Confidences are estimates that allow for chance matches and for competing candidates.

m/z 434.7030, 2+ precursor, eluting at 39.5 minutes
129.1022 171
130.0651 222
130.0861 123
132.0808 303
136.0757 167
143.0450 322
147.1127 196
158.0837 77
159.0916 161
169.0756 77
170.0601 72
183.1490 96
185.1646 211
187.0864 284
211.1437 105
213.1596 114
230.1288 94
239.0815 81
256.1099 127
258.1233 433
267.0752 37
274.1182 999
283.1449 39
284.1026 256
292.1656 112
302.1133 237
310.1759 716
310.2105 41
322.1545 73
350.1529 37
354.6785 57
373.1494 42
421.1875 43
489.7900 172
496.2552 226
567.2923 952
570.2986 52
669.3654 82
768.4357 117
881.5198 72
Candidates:
#1 DWAWYK [fairly high, 95%]
Mods: none
Molecular formula: C44H53N9O10
Monoisotopic mass: 867.3915 Da
Precursor error: -0.1 ppm
Bonds covered: 4 of 5
Observed mass: 867.391 Da
Residues whose order the peaks leave open: D1-W2
Ions assigned: y1-H2O at 129.1022 | y1-NH3 at 130.0861 | immonium Y at 136.0757 | y1 at 147.1127 | immonium W at 159.0916 | internal WA-CO at 230.1288 | internal WA at 258.1233 | a2 at 274.1182 | b2-H2O at 284.1026 | y2-H2O at 292.1656 | b2 at 302.1133 | y2 at 310.1759 | b3 at 373.1494 | internal AWY at 421.1875 | y3 at 496.2552 | y4 at 567.2923

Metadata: Species sampled: Homo sapiens. Fragmentation | HCD.